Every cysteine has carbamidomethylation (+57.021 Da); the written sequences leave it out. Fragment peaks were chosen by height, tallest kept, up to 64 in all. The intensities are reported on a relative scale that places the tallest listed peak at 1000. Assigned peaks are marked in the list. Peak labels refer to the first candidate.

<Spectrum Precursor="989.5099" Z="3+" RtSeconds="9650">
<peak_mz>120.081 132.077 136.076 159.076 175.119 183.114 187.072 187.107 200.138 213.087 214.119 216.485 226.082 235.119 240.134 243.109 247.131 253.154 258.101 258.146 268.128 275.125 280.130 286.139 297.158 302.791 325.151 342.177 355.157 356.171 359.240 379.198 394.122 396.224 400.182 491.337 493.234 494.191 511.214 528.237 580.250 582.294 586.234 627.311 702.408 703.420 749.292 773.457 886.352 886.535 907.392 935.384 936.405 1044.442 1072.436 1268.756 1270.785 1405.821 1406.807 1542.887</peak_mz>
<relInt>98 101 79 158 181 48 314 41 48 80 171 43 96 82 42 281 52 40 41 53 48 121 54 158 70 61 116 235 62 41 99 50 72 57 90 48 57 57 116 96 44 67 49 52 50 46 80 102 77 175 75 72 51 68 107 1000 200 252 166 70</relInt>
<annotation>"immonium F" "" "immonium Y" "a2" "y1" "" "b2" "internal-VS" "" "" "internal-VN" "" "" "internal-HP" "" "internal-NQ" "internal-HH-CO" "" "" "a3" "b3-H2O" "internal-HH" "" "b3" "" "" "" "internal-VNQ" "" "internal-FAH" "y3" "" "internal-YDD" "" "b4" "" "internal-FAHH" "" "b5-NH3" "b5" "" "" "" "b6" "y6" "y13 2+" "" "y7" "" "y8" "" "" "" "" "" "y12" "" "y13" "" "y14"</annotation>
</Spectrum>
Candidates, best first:
#1 GEVNQVSVYDDFAHHPTAILATLEALR, probability 0.99
Modified residues: none
Calculated mass: 2965.4934 Da
Precursor mass error: +4.9 ppm
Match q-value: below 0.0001
Source protein: UDP-N-acetylmuramate--L-alanyl-gamma-D-glutamyl-meso-2,6-diaminoheptandioate ligase (mpl, B4F299)
Residues: 319-345
Precursor neutral mass: 2965.508 Da
Residues whose order the peaks leave open: G1-E2, S7-A13, P16-I19, T22-E24, A25-L26

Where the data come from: The study covers Candida albicans and Proteus mirabilis HI4320. Digestion protease: trypsin. The instrument used was Q Exactive HF.